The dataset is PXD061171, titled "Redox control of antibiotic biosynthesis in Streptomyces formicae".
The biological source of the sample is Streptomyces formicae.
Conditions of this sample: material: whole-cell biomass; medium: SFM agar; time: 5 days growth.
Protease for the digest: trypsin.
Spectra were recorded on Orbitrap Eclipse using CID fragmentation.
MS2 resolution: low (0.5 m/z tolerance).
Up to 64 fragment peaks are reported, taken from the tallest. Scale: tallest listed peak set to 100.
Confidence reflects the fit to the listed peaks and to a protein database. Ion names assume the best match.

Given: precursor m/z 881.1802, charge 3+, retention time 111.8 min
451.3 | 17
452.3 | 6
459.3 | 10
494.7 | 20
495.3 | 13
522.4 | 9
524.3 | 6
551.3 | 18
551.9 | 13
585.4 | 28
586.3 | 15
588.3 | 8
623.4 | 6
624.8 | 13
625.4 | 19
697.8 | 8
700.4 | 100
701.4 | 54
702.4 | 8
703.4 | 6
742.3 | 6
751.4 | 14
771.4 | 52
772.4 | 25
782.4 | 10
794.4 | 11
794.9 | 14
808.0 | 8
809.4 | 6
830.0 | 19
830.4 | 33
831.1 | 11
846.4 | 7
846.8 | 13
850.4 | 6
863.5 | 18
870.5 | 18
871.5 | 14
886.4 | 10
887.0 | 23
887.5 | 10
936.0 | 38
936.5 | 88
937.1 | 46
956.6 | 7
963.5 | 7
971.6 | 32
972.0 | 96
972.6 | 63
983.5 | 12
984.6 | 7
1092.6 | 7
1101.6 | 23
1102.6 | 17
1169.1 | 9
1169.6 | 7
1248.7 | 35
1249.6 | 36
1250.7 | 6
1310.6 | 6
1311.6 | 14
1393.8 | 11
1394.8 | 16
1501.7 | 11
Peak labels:
mz,ion
459.3,b7 2+
494.7,b8 2+
551.3,b9 2+
585.4,y5
624.8,b10 2+
700.4,y6
701.4,y6 13C
771.4,y7
772.4,y7 13C
794.9,b13 2+
830.4,b14 2+
846.4,b6
870.5,y8
887.0,b15 2+
936.5,b16 2+
972.0,b17 2+
983.5,y9
1101.6,b9
1102.6,b9 13C
1248.7,b10
1393.8,y13
Interpretation: (tmtpro)-GQLATAAALFPELALVADPTVLR (probable, 90%)
Mods: a TMTpro tag on the N-terminus
Formula: C115[13C]7H202N28[15N]2O34
Error: +0.5 ppm
Protein's organism: Streptomyces formicae
Residues whose order the peaks leave open: G1-A6, P11-L13, P19-R23